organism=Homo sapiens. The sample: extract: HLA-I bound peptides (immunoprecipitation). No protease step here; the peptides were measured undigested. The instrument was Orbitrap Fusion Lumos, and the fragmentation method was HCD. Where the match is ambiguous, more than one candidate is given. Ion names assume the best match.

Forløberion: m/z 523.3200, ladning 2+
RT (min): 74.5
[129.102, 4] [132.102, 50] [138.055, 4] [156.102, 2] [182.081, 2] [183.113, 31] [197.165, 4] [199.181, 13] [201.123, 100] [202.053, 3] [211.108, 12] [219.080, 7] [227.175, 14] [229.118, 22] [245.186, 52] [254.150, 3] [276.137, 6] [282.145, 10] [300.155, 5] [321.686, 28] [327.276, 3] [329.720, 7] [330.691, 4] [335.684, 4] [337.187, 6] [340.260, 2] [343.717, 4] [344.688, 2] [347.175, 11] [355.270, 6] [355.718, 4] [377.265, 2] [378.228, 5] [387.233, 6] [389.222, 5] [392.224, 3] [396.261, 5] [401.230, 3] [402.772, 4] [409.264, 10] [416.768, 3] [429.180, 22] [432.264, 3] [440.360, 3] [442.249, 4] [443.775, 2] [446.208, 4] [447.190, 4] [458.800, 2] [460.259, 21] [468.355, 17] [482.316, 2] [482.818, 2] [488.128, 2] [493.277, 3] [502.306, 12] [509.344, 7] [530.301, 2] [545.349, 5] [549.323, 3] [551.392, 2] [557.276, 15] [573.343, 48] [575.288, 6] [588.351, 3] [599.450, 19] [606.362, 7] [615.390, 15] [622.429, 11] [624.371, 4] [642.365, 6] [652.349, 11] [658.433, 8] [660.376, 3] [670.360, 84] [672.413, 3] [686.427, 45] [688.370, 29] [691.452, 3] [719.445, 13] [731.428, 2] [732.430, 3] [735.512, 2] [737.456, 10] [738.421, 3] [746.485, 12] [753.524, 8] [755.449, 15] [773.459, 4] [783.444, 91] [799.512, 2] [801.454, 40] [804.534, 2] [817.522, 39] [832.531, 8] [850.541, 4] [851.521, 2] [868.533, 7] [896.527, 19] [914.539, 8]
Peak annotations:
132.102,y1
245.186,y2
599.450,y5
746.485,y6
817.522,y7
409.264,y7++
458.800,y8++
229.118,b2
300.155,b3
447.190,b4
575.288,b5
688.370,b6
344.688,b6++
801.454,b7
401.230,b7++
914.539,b8
227.175,y2-H2O
340.260,y3-H2O
753.524,y7-CH4SO
377.265,y7-CH4SO++
211.108,b2-H2O
282.145,b3-H2O
429.180,b4-H2O
557.276,b5-H2O
624.371,b6-CH4SO
670.360,b6-H2O
335.684,b6-H2O++
737.456,b7-CH4SO
783.444,b7-H2O
392.224,b7-H2O++
850.541,b8-CH4SO
896.527,b8-H2O
201.123,a2
660.376,a6
773.459,a7
219.080,int(AM[Oxidation])
276.137,int(M[Oxidation]K)
347.175,int(AM[Oxidation]K)
355.270,int(KIL)
389.222,int(M[Oxidation]KI)
460.259,int(AM[Oxidation]KI)
468.355,int(KILL)
502.306,int(M[Oxidation]KIL)
Sequences that fit:
1. EVAM[Oxidation]KILLL | 99%
Modified residues: oxidation on M4; Formula: C48H88N10O13S; Calculated mass: 1044.6253 Da; Explained intensity: 66%; Cleavages seen: 8 of 8; Neutral mass: 1044.625 Da; Order taken from the database: none